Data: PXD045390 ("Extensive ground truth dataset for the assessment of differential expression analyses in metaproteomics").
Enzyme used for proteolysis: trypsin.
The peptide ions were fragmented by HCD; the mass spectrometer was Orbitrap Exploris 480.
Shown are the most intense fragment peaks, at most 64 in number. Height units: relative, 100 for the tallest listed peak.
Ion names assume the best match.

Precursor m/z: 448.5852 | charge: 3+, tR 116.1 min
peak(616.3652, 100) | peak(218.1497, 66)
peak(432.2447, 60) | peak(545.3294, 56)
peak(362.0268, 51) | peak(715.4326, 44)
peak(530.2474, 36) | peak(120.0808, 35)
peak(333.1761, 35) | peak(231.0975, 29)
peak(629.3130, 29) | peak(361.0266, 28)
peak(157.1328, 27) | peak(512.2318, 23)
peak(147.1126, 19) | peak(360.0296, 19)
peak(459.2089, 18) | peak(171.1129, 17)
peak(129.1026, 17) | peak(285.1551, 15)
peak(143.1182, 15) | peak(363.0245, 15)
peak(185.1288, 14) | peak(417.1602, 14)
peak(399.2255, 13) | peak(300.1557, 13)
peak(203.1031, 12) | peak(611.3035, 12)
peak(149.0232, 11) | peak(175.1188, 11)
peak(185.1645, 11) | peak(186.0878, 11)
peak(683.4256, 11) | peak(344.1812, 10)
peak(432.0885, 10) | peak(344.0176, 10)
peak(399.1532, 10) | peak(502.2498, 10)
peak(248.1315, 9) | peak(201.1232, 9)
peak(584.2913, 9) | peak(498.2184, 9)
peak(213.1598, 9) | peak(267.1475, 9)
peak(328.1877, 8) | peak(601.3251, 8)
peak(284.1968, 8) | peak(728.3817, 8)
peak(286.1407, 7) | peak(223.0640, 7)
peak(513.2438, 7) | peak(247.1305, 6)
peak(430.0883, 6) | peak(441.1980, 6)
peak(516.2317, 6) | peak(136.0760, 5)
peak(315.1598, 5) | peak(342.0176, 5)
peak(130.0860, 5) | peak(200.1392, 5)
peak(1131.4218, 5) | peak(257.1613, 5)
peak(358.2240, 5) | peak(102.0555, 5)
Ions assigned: 147.11 -> y1 +K; 218.15 -> y2 +A; 333.18 -> y3 +D; 432.24 -> y4 +V; 545.33 -> y5 +L; 616.37 -> y6 +A; 715.43 -> y7 +V; 358.22 -> y7^2+; 231.10 -> b2 +TE; 344.18 -> b3 +L; 459.21 -> b4 +D; 530.25 -> b5 +A; 629.31 -> b6 +V; 728.38 -> b7 +V; 129.10 -> y1-18; 130.09 -> y1-17; 200.14 -> y2-18; 201.12 -> y2-17; 441.20 -> b4-18; 512.23 -> b5-18; 611.30 -> b6-18; 203.10 -> a2; 502.25 -> a5; 143.12 -> internal AV-28; 157.13 -> internal AL-28; 171.11 -> internal AV; 185.13 -> internal AL; 185.16 -> internal LV-28; 213.16 -> internal LV; 284.20 -> internal VAL; 286.14 -> internal DAV; 300.16 -> internal LDA; 328.19 -> internal LVD; 399.23 -> internal LDAV; 102.06 -> imm. E
Best candidate: TELDAVVALVDAK - 99%
Elemental formula: C59H102N14O21
Theoretical neutral mass: 1342.7344 Da
Precursor mass error: -0.5 ppm
Intensity explained: 68%
Bond coverage: 11 of 12
Precursor neutral mass: 1342.734 Da